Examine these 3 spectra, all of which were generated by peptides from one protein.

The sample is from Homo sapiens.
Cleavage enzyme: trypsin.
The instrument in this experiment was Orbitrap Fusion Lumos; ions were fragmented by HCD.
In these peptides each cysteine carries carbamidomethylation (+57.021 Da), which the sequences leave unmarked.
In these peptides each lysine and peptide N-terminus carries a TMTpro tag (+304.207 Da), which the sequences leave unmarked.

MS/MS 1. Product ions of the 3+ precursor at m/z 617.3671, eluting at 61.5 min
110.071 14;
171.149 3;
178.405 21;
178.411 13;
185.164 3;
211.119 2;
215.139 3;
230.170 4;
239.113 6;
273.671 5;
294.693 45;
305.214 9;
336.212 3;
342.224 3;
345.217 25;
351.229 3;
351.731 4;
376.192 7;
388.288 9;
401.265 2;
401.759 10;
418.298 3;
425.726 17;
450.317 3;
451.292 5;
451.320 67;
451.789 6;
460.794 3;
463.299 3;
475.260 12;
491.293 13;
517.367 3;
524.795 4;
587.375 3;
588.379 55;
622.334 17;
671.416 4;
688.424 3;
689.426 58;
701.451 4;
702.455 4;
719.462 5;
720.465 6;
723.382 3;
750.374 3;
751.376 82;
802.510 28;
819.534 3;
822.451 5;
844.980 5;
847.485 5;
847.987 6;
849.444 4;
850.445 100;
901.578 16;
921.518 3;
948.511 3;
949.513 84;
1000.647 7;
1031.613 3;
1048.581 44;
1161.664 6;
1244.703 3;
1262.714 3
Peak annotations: y1 +K = 451.320; y2 +H = 588.379; y2²⁺ = 294.693; y3 +T = 689.426; y3²⁺ = 345.217; y4 +I = 802.510; y4²⁺ = 401.759; y5 +V = 901.578; y5²⁺ = 451.292; y6 +V = 1000.647; b1 +W = 491.293; b2 +M = 622.334; b3 +E = 751.376; b4 +V = 850.445; b5 +V = 949.513; b6 +V = 1048.581; b7 +I = 1161.664; b8 +T = 1262.714; y3-H2O = 671.416; y3-H2O²⁺ = 336.212; b8-H2O = 1244.703; a1 = 463.299; a3 = 723.382; a4 = 822.451; a5 = 921.518; internal TH-CO = 211.119; internal IT = 215.139; internal TH = 239.113; H immonium = 110.071; cleaved tag = 305.214
Peptide: WMEVVVITHK
Confidence: 99%

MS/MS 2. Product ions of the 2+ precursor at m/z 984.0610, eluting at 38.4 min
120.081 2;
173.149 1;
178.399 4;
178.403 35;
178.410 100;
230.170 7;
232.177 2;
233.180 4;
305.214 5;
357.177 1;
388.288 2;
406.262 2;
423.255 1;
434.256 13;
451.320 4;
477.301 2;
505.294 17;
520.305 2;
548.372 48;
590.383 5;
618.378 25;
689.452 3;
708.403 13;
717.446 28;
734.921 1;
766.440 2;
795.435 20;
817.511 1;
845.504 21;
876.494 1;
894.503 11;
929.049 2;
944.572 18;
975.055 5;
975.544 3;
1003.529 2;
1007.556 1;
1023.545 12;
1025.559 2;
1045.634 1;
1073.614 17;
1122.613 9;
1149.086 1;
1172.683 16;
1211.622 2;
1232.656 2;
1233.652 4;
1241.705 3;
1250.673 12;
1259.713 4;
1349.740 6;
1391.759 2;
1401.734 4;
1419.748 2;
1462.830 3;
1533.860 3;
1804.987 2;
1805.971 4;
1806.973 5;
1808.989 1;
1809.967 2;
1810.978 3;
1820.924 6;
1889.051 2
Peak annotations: y1 +K = 451.320; y2 +P = 548.372; y3 +C = 708.403; y4 +S = 795.435; y5 +V = 894.503; y6 +E = 1023.545; y7 +V = 1122.613; y8 +Q = 1250.673; y9 +V = 1349.740; y10 +L = 1462.830; y11 +A = 1533.860; b1 +E = 434.256; b2 +A = 505.294; b3 +L = 618.378; b4 +V = 717.446; b5 +Q = 845.504; b6 +V = 944.572; b7 +E = 1073.614; b8 +V = 1172.683; b9 +S = 1259.713; b10 +C = 1419.748; y5-H2O = 876.494; y8-H2O = 1232.656; y8-NH3 = 1233.652; b9-H2O = 1241.705; b10-H2O = 1401.734; a1 = 406.262; a2 = 477.301; a3 = 590.383; a4 = 689.452; a5 = 817.511; a10 = 1391.759; prec-H2O²⁺ = 975.055; prec-NH3²⁺ = 975.544; internal QVE = 357.177; cleaved tag = 305.214
Peptide: EALVQVEVSCPK
Confidence: 99%

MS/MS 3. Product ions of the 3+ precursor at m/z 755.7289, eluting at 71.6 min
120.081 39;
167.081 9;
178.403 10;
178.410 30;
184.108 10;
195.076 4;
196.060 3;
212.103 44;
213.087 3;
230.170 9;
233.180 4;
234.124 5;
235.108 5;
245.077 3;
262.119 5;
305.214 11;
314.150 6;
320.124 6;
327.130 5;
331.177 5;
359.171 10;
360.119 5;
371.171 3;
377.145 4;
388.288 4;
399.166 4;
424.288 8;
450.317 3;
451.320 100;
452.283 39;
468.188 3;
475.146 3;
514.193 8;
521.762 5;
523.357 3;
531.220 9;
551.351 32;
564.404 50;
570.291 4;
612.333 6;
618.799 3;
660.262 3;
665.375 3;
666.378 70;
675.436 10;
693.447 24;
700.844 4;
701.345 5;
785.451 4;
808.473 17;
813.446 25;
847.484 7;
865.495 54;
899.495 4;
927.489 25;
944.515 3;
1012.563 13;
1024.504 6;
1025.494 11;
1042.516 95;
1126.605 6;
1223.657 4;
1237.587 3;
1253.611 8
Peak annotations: y1 +K = 451.320; y2 +L = 564.404; y3 +E = 693.447; y4 +D = 808.473; y5 +G = 865.495; y6 +F = 1012.563; y7 +N = 1126.605; y8 +P = 1223.657; y8²⁺ = 612.333; b1 +F = 452.283; b2 +V = 551.351; b3 +D = 666.378; b4 +F = 813.446; b5 +N = 927.489; b6 +D = 1042.516; b8 +PN = 1253.611; y3-H2O = 675.436; y5-H2O = 847.484; b6-H2O = 1024.504; b6-NH3 = 1025.494; a1 = 424.288; a2 = 523.357; a4 = 785.451; a5 = 899.495; internal PN-CO = 184.108; internal PN = 212.103; internal DP = 213.087; internal FN-CO = 234.124; internal DE = 245.077; internal FN = 262.119; internal FGD = 320.124; internal NDP = 327.130; internal PNF = 359.171; internal DFN = 377.145; internal PNFGD = 531.220; internal PNFGDE = 660.262; F immonium = 120.081; cleaved tag = 305.214
Peptide: FVDFNDPNFGDELK
Confidence: 99%

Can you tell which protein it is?
Transformation/transcription domain-associated protein (TRRAP, Q9Y4A5).